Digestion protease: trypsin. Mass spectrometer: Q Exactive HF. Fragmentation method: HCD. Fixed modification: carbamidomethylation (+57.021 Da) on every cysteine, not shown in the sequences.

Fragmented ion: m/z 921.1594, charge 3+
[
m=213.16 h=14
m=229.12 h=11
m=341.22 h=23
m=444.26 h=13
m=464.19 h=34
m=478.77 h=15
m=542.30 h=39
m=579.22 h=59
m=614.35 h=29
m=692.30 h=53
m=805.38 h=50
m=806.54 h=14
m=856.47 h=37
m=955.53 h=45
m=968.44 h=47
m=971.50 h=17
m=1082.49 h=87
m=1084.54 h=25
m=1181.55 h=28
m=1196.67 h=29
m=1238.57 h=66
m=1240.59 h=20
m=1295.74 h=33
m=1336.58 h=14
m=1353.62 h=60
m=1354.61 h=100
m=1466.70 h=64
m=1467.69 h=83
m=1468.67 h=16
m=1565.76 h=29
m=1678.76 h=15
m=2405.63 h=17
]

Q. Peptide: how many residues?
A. 24 residues long.

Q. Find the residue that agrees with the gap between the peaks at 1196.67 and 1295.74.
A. For a gap of 99.07, the match is valine (V), with residue mass 99.07.

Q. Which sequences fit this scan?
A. LGKSEVELVQLVIDGVNYLIDCER (90%)

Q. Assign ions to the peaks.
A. {"y8": 1082.49, "y10": 1238.57, "y12": 1466.70, "y11": 1353.62, "y4": 579.22, "y5": 692.30, "y6": 805.38, "y7": 968.44, "b9": 955.53, "b10++": 542.30, "b8": 856.47, "y3": 464.19, "b12": 1295.74, "b11": 1196.67, "y13": 1565.76, "b6": 614.35, "y9": 1181.55, "int(LVQ)": 341.22, "y11-NH3": 1336.58, "int(LV)": 213.16, "int(EV)": 229.12}

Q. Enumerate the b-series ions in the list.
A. b6, b8, b9, b10, b11 and b12.

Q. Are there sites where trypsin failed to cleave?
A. 1 found, after K3.

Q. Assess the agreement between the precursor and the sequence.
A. Calc. m/z 921.1529, error +7.1 ppm.

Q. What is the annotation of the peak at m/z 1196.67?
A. m/z 1196.67 is due to b11, that is, the first 11 residues (LGKSEVELVQL), charge 1+.